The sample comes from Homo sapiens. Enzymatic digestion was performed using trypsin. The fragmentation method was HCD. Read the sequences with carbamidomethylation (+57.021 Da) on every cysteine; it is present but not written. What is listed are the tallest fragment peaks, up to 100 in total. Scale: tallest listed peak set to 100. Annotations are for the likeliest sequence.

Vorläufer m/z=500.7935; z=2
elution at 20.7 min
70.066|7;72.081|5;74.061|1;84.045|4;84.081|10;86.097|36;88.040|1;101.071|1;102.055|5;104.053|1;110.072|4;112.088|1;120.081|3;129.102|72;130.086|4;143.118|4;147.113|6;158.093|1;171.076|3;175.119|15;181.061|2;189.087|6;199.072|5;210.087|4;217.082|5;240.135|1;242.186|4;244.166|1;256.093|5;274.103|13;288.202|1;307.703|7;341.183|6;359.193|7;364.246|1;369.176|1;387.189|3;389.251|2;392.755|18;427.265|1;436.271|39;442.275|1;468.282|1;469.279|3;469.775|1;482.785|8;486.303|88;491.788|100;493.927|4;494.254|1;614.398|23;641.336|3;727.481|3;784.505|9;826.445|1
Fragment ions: 175.119 = y1 +R | 288.202 = y2 +L | 389.251 = y3 +T | 486.303 = y4 +P | 614.398 = y5 +K | 307.703 = y5^2 | 727.481 = y6 +L | 364.246 = y6^2 | 784.505 = y7 +G | 392.755 = y7^2 | 436.271 = y8^2 +S | 217.082 = b2 +ES | 274.103 = b3 +G | 387.189 = b4 +L | 158.093 = y1-NH3 | 469.279 = y4-NH3 | 427.265 = y8-H2O^2 | 199.072 = b2-H2O | 256.093 = b3-H2O | 369.176 = b4-H2O | 102.055 = a1 | 189.087 = a2 | 359.193 = a4 | 491.788 = prec-H2O^2 | 242.186 = LK internal | 70.066 = Imm-P | 74.061 = Imm-T | 84.045 = Imm-E-H2O | 84.081 = Imm-K-NH3 | 86.097 = Imm-L/I | 112.088 = Imm-R-NH3
Hits:
- ESGLKPTLR [99%]
Molecular formula: C43H77N13O14 | Explained intensity: 75% | Bond coverage: 8 of 8 | Taxon: Homo sapiens | Residues whose order the peaks leave open: none